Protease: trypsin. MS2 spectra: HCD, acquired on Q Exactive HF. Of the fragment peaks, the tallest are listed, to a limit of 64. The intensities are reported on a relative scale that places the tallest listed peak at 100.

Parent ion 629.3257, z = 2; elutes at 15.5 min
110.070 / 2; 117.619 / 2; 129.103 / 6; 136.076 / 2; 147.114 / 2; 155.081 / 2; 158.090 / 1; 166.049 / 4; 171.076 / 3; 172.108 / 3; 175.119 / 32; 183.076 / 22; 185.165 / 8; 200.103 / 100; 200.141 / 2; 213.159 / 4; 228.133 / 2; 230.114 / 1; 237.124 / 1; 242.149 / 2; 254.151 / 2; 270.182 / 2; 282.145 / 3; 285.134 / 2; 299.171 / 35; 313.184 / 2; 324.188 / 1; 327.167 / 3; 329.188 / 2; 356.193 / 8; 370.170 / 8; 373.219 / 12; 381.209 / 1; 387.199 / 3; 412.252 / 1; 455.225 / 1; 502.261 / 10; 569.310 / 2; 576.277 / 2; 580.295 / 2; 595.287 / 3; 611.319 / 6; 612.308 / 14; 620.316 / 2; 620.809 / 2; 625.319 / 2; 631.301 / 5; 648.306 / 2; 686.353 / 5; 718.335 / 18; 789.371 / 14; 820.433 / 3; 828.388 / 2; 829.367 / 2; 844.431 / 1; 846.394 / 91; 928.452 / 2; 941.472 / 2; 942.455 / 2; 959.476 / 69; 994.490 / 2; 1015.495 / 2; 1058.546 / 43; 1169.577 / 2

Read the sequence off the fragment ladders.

Precursor m/z = 629.3257, charge = 2+, neutral mass = 1256.637 Da.

y series, read from the C-terminus, starting from water plus a proton (19.018):
y1 175.119: +156.101 = R
y3 373.219: +198.100 = maybe P + T; order not shown
y4 502.261: +129.042 = E
y5 631.301: +129.040 = E
y6 718.335: +87.034 = S
y7 789.371: +71.036 = A
y8 846.394: +57.023 = G
y9 959.476: +113.082 = L/I
y10 1058.546: +99.070 = V
Step from the last y ion to MH+: 199.10 = maybe A + Q; order not shown

Beginning at a proton (1.007), read the b ions from the N-terminus:
b2 200.103: +199.096 = maybe A + Q; order not shown
b3 299.171: +99.068 = V
b4 412.252: +113.081 = L/I

Reading, N- to C-terminus: [199.096 Da]VLGASEE[198.100 Da]R (unresolved stretches are given as masses). L stands for leucine or isoleucine, which have the same mass.

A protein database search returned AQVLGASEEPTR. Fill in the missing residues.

AQ accounts for the 199.096 gap (calc. 199.096).
PT accounts for the 198.100 gap (calc. 198.100).
The peptide's calculated mass is 1256.636 Da.

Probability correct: 0.99
Peak annotations: 200.103: b(2), 846.394: y(8), 959.476: y(9), 1058.546: y(10), 299.171: b(3), 175.119: y(1), 183.076: b(2)-NH3, 718.335: y(6), 789.371: y(7), 373.219: y(3), 502.261: y(4), 185.165: int(VL-CO), 356.193: y(3)-NH3, 631.301: y(5), 213.159: int(VL), 172.108: a(2), 282.145: b(3)-NH3, 242.149: int(LGA), 200.141: int(QV-CO), 829.367: y(8)-NH3, 620.316: prec-H2O^2+, 228.133: int(QV), 828.388: y(8)-H2O, 941.472: y(9)-H2O, 620.809: prec-NH3^2+, 1169.577: y(11)-NH3, 942.455: y(9)-NH3, 270.182: int(VLG), 412.252: b(4), 158.090: y(1)-NH3